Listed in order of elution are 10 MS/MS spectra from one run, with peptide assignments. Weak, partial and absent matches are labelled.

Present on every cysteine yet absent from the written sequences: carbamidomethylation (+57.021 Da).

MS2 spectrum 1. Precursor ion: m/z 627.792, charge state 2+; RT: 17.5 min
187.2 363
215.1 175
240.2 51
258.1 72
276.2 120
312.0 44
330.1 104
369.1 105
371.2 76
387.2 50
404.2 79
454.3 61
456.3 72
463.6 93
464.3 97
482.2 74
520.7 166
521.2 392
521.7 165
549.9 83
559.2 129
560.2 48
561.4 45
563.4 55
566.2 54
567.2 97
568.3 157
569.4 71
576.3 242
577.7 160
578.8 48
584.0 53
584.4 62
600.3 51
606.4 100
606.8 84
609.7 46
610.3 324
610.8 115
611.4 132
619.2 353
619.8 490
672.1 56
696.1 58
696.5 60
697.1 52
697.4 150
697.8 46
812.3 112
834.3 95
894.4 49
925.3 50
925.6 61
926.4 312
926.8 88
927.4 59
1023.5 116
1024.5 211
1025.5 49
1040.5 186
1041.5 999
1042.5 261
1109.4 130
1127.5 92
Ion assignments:
276.2  y2 +EK
404.2  y3 +K
567.2  y4 +Y
696.5  y5 +E
925.6  y7 +ND
463.6  y7++
1040.5  y8 +D
521.2  y8++
215.1  b2 +TL
330.1  b3 +D
559.2  b5 +ND
258.1  y2-H2O
387.2  y3-NH3
1023.5  y8-NH3
312.0  b3-H2O
834.3  b7-NH3
187.2  a2
619.2  precursor-H2O++
560.2  b5 isotope
Peptide matches:
* TLDNDEYKEK - 0.99
Backbone bonds with an ion: 6 of 9
Residues the ladder does not order: T1-L2, N4-D5, E9-K10

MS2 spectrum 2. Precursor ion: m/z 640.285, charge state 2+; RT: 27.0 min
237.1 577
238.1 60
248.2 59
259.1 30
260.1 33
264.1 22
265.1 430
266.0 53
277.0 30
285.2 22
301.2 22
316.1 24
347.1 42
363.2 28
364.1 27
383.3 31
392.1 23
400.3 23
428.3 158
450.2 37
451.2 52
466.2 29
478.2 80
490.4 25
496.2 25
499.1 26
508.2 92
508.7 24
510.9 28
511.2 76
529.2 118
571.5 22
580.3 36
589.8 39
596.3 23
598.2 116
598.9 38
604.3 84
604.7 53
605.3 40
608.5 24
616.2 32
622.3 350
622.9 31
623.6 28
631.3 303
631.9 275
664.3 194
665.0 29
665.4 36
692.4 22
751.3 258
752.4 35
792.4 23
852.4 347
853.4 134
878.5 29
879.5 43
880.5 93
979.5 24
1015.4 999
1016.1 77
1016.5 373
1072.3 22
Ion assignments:
248.2  y2 +TK
478.2  y4 +TE
664.3  y6 +GE
751.3  y7 +S
852.4  y8 +T
1015.4  y9 +Y
508.2  y9++
265.1  b2 +TY
428.3  b3 +Y
529.2  b4 +T
616.2  b5 +S
511.2  b4-H2O
598.2  b5-H2O
237.1  a2
631.3  precursor-H2O++
752.4  y7 isotope
853.4  y8 isotope
Peptide matches:
* TYYTSGETETK - 0.99
Backbone bonds with an ion: 6 of 10
Residues the ladder does not order: T1-Y2, G6-E7, T8-E9, T10-K11

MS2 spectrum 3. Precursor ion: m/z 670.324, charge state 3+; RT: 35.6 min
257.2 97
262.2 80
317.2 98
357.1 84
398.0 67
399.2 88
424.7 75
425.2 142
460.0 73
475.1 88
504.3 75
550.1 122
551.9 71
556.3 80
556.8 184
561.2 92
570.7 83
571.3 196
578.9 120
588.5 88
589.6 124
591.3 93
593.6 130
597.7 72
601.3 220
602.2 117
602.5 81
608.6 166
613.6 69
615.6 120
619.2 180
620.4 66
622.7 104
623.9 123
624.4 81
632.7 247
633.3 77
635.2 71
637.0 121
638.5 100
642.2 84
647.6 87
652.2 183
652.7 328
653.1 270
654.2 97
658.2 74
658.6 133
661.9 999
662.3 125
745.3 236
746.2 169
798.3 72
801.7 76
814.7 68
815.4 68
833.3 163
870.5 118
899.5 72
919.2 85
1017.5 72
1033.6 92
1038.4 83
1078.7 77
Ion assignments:
262.2  y2 +DK
504.3  y4 +NQ
601.3  y5 +P
745.3  y7 +GS
919.2  y9 +SS
1033.6  y10 +N
589.6  b12++
632.7  b13++ +S
815.4  y8-NH3
551.9  y11-H2O++
623.9  b13-H2O++
561.2  b6 or y11++
Peptide matches:
* APHAALQLSSNSSGSPNQDK - 0.90
Backbone bonds with an ion: 7 of 19
Residues the ladder does not order: A1-S10, G14-S15, N17-Q18, D19-K20

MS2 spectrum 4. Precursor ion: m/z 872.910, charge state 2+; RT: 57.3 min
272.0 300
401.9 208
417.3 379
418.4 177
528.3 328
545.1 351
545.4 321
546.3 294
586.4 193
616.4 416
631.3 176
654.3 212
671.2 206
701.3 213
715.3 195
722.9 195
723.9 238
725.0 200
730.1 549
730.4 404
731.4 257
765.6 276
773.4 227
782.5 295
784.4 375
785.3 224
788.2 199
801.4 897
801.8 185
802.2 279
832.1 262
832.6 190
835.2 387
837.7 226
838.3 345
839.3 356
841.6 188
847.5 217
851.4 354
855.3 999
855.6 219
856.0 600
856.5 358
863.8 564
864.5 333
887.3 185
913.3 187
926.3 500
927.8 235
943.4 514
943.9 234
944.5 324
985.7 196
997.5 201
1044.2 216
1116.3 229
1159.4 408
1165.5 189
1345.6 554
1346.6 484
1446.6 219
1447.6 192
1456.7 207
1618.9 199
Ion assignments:
417.3  y3 +QNR
545.4  y4 +Q
616.4  y5 +A
730.4  y6 +N
801.4  y7 +A
943.4  y9 +AA
1345.6  y13
730.1  y14++ +I
765.6  y15++ +A
701.3  b7
1456.7  b15
528.3  y4-NH3
997.5  b11-H2O
784.4  y7-NH3 or b8-H2O
863.8  precursor-H2O++
1346.6  y13 isotope
Peptide matches:
* NTAIDDATAAANAQQNR - 0.98
Backbone bonds with an ion: 11 of 16
Residues the ladder does not order: N1-T2, D5-A7, N16-R17

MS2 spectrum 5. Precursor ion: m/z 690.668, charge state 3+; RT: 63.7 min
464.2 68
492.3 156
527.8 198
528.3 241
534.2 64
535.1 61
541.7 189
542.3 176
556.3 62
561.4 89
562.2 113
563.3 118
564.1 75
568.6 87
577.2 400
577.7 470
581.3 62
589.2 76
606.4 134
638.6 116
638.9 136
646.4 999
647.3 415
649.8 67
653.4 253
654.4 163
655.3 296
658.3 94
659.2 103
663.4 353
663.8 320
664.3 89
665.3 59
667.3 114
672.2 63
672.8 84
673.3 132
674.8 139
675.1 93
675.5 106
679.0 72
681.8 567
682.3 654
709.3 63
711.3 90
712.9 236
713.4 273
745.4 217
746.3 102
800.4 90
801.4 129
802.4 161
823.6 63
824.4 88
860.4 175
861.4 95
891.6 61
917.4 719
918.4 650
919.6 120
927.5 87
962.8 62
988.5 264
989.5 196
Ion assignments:
589.2  y6
646.4  y7 +G
745.4  y8 +V
860.4  y9 +D
917.4  y10 +G
988.5  y11 +A
581.3  b6
492.3  b9++ +LEC
541.7  b10++ +V
577.7  b11++ +A
663.4  b13++ +GD
712.9  b14++ +V
891.6  b18++
563.3  b6-H2O
647.3  y7 isotope
746.3  y8 isotope
861.4  y9 isotope
989.5  y11 isotope
Peptide matches:
* VGPGNRLECVAGDVGNDAAAK - 0.99
Backbone bonds with an ion: 9 of 20
Residues the ladder does not order: V1-R6, L7-C9, N16-A18, A19-K21

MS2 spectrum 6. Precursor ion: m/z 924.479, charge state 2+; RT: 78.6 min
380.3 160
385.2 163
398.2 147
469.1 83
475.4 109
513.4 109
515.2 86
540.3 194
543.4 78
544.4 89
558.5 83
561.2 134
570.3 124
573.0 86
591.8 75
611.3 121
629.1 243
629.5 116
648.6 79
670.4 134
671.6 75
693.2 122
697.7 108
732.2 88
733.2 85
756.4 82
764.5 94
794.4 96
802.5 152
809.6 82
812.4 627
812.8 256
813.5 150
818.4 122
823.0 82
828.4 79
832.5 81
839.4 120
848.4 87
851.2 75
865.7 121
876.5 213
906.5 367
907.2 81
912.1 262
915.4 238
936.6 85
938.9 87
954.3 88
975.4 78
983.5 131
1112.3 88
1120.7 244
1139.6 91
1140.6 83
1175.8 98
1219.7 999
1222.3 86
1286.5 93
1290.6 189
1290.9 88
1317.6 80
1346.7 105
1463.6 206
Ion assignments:
385.2  y3 +PLR
513.4  y5 +GA
865.7  y9
936.6  y10 +A
1219.7  y13 +PAD
1290.6  y14 +A
629.1  b8
983.5  b12
1463.6  b18
848.4  y9-NH3
469.1  b6-H2O
540.3  b7-H2O
611.3  b8-H2O
1317.6  b16-H2O
915.4  precursor-H2O++
Peptide matches:
* DAAAASAAPADAPAALGAPLR - 0.90
Backbone bonds with an ion: 6 of 20
Residues the ladder does not order: D1-A7, P9-D11, P13-L16, G17-A18, P19-R21

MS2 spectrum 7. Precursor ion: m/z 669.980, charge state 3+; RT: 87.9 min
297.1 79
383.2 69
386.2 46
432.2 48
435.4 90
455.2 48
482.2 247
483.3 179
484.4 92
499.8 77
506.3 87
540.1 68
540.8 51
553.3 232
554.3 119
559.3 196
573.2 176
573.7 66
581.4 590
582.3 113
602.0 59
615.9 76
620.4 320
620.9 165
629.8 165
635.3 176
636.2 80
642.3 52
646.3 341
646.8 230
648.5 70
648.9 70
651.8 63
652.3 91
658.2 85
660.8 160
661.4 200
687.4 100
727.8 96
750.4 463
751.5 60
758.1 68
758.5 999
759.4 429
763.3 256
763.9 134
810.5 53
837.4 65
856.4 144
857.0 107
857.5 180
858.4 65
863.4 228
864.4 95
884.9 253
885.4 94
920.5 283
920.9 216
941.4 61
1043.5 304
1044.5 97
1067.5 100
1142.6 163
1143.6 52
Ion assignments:
435.4  y3 +M[Oxidation]LR
506.3  y4 +A
635.3  y5 +E
750.4  y6 +D
863.4  y7 +I
432.2  y7++
1067.5  y9 +GF
646.3  y11++ +SH
727.8  y12++ +Y
763.3  y13++ +A
856.4  y14++ +W
884.9  y15++ +G
920.5  y16++ +A
297.1  b4
941.4  b9
499.8  b10++ +G
573.2  b11++ +F
629.8  b12++ +I
687.4  b13++ +D
620.9  b12-H2O++
455.2  a5
636.2  y5 isotope
751.5  y6 isotope
864.4  y7 isotope
Peptide matches:
* APAGWAYSHGFIDEAM[Oxidation]LR - 0.99
Backbone bonds with an ion: 13 of 17
Residues the ladder does not order: A1-P2, S8-H9, M16-R18

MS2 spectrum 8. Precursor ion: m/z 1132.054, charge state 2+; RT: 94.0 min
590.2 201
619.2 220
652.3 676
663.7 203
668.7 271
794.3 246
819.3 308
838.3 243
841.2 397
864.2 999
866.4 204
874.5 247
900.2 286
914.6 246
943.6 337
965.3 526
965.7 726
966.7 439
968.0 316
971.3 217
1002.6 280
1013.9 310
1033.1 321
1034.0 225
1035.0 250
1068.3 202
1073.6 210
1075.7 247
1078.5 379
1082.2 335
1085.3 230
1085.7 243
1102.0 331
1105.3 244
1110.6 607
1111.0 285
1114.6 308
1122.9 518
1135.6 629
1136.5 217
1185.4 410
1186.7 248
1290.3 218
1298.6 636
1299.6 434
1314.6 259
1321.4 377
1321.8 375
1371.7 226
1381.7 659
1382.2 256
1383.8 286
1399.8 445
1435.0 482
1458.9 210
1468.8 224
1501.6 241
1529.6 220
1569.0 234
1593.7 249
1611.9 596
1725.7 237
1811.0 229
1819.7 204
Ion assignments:
652.3  y6
864.2  y8 +PD
965.7  y9 +T
1078.5  y10 +I
1135.6  y11 +G
1321.4  y12 +W
1458.9  y13 +H
1075.7  y20++
1185.4  b11
1298.6  b12 +I
1399.8  b13 +T
1611.9  b15 +PD
1110.6  b10-H2O
1381.7  b13-H2O
1593.7  b15-H2O
1371.7  a13
1122.9  precursor-H2O++
966.7  y9 isotope
1136.5  y11 isotope
1299.6  b12 isotope
Peptide matches:
* ISYGGAQQHWGITPDLSTFGK - 0.90
Backbone bonds with an ion: 8 of 20
Residues the ladder does not order: S2-Q8, P14-D15, L16-K21

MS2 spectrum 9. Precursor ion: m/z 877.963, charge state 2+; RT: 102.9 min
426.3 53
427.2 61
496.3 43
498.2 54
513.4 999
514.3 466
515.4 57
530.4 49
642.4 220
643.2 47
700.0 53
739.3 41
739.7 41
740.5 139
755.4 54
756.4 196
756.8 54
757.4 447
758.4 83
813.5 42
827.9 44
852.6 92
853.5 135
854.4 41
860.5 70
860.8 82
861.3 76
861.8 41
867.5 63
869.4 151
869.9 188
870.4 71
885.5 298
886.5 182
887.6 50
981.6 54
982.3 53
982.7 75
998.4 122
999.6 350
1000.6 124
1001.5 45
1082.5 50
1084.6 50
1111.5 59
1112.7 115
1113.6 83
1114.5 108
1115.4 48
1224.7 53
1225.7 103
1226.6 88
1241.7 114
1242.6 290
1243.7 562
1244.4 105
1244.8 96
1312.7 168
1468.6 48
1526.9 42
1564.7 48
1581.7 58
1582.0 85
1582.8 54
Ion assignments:
513.4  y4
642.4  y5 +E
756.4  y6 +N
885.5  y7 +E
998.4  y8 +L
1111.5  y9 +I
757.4  b7
999.6  b9 +LE
1113.6  b10 +N
1242.6  b11 +E
496.3  y4-NH3
867.5  y7-H2O
426.3  b4-H2O
427.2  b4-NH3
498.2  b5-NH3
740.5  b7-NH3
852.6  b8-H2O
853.5  b8-NH3
1224.7  b11-H2O
1225.7  b11-NH3
869.9  precursor-NH3++
514.3  y4 isotope
758.4  b7 isotope
854.4  b8-NH3 isotope
886.5  y7 isotope
1000.6  b9 isotope
1226.6  b11-NH3 isotope
Peptide matches:
* TQTIAEILENEPQLR - 0.99
Backbone bonds with an ion: 6 of 14
Residues the ladder does not order: T1-E6, P12-R15

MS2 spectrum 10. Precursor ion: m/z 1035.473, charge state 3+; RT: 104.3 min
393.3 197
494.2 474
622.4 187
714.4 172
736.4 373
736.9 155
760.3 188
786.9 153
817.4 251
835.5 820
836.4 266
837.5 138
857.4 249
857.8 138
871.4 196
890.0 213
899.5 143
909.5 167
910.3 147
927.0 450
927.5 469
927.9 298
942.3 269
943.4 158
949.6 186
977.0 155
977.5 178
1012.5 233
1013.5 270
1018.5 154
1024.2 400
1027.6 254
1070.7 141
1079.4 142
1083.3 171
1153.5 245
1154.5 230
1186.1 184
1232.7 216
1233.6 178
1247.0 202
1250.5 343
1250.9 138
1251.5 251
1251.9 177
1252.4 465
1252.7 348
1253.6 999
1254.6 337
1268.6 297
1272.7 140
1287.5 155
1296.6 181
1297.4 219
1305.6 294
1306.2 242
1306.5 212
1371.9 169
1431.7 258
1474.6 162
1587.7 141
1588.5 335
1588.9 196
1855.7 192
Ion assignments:
393.3  y3 +FAR
494.2  y4 +T
622.4  y6 +GA
736.4  y7 +N
835.5  y8 +V
1250.5  y12
927.0  y18++
977.0  y19++ +V
1012.5  y20++ +A
1305.6  y26++
1153.5  b11
1252.4  b12 +V
1587.7  b15 +GYD
1079.4  b21++
1306.2  b26++
1232.7  y12-H2O
817.4  y16++ or y8-H2O
836.4  y8 isotope
1233.6  y12-H2O isotope
Peptide matches:
* GCMM[Oxidation]PPTGYAAVGYDPAVSNTIVNGATFAR - 0.45
* GCM[Oxidation]MPPTGYAAVGYDPAVSNTIVNGATFAR - 0.45
Too few site-determining ions to place the modification firmly.

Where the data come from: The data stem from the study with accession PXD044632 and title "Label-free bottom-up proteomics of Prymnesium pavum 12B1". Sampled organism(s): Prymnesium parvum. Experimental condition: strain: 12B1; material: lyophilized cell pellet; extract: tryptic peptides (urea/SDS lysate). For digestion, trypsin was used. The fragmentation method was CID, and the measurements were made on Orbitrap Fusion. The fragment scans are low resolution (about ±0.5 m/z).